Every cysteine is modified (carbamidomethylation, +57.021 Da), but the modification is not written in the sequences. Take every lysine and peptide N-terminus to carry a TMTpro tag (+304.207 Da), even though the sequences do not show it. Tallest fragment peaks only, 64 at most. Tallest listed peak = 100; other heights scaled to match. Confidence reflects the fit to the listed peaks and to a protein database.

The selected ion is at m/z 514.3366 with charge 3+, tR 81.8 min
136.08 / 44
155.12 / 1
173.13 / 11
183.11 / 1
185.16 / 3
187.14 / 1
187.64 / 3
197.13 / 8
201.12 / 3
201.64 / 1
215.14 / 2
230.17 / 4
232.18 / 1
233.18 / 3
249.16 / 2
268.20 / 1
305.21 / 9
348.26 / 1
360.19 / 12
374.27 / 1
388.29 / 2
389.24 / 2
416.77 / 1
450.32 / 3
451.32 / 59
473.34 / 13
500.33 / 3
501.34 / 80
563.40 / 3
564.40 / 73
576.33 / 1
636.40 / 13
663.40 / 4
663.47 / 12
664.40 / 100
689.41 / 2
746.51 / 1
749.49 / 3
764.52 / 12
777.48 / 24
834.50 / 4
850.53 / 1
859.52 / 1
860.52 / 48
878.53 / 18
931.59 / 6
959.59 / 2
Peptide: PVYLTVLK (secure, 99%)
Modifications: only the fixed ones; Bond coverage: 6 of 7; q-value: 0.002; Protein: Aminopeptidase (Npepps, F1M9V7); Location: 747-754; Taxon: Rattus norvegicus; Measured neutral mass: 1539.988 Da; Cleavage: one end was not made by the enzyme
Labelled peaks: 451.32 y1, 564.40 y2, 663.47 y3, 764.52 y4, 501.34 b2, 664.40 b3, 777.48 b4, 878.53 b5, 746.51 y4-H2O, 860.52 b5-H2O, 959.59 b6-H2O, 374.27 a1, 473.34 a2, 636.40 a3, 749.49 a4, 850.53 a5, 173.13 internal-TV-CO, 183.11 internal-TV-H2O, 187.14 internal-LT-CO, 197.13 internal-LT-H2O, 201.12 internal-TV, 215.14 internal-LT, 136.08 imm Y, 305.21 tag ion

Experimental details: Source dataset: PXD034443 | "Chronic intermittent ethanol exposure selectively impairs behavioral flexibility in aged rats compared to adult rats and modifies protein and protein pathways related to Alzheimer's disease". The analysed material came from Rattus norvegicus. The sample: material: hippocampus; time: aged (70 weeks old at start); tmt mix: ethanol gavage and water gavage rats; fraction: 24. Digest: trypsin. Acquisition was done on Q Exactive HF.